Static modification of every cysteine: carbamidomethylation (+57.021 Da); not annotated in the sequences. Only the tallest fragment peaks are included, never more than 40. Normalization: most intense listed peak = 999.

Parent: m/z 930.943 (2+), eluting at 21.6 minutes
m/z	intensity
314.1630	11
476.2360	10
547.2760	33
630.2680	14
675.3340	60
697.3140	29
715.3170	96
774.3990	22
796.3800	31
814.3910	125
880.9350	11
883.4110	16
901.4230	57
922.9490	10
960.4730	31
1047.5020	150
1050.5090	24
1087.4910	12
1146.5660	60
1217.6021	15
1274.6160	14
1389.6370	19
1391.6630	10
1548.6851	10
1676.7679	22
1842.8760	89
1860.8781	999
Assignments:
* 476.24 = y(4)
* 547.28 = y(5)
* 675.33 = y(6)
* 774.40 = y(7)
* 960.47 = y(9)
* 1047.50 = y(10)
* 1146.57 = y(11)
* 1217.60 = y(12)
* 1274.62 = y(13)
* 1389.64 = y(14)
* 1676.77 = y(17)
* 314.16 = b(3)
* 715.32 = b(8)
* 814.39 = b(9)
* 901.42 = b(10)
* 1087.49 = b(12)
* 697.31 = b(8)-H2O
* 796.38 = b(9)-H2O
* 883.41 = b(10)-H2O
* 1860.88 = p
Candidate sequences:
  ALESADGAVSGEVQATEAR | 99%
PTMs: none
Molecular formula: C75H125N23O32
Matched intensity: 91%
Backbone bonds with an ion: 12 of 18
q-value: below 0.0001
Organism: Periconia digitata

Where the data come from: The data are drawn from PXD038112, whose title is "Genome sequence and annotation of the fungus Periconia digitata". Sample from Periconia digitata. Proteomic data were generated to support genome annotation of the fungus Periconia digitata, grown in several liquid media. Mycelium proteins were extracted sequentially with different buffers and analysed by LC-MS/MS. Recorded for this sample: strain: Y3 (CNCM I-4278); material: mycelium. Digestion was done with trypsin. The peptides were measured on timsTOF Pro.